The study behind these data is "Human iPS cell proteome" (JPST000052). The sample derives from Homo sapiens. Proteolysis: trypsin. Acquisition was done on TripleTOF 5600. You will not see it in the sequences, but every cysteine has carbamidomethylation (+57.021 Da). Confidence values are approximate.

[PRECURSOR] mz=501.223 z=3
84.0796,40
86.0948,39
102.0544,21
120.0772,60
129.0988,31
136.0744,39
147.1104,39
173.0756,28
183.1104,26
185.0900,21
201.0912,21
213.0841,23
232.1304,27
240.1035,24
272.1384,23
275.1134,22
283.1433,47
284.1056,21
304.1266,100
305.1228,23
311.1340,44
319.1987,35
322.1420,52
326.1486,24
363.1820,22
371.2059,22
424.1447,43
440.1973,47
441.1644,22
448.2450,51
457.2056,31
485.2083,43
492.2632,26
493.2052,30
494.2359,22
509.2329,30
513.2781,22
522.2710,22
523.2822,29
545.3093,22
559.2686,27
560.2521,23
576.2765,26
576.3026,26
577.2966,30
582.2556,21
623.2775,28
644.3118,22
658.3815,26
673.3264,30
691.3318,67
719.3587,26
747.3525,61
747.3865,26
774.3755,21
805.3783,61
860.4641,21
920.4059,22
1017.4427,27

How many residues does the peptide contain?
Peptide length = 14 residues.

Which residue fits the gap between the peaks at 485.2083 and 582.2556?
A residue mass of 97.0528, that of proline (P), matches the observed gap of 97.0473.

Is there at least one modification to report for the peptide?
No, nothing to report.

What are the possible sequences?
{"SSFYPDGGDQETAK": "90%"}

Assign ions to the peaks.
102.0544 (immonium E); 136.0744 (immonium Y); 147.1104 (y1); 304.1266 (b3-H2O); 319.1987 (y3); 322.1420 (b3); 448.2450 (y4); 485.2083 (b4); 509.2329 (y10 2+); 559.2686 (y5-NH3); 576.3026 (y5); 582.2556 (b5); 673.3264 (y6-H2O); 691.3318 (y6); 805.3783 (y8); 920.4059 (y9); 1017.4427 (y10)

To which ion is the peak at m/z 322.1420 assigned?
The identity of the m/z 322.1420 peak is b3: the first 3 residues (SSF), charge 1+.

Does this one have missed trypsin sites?
Count: 0.

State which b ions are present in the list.
b3, b4 and b5.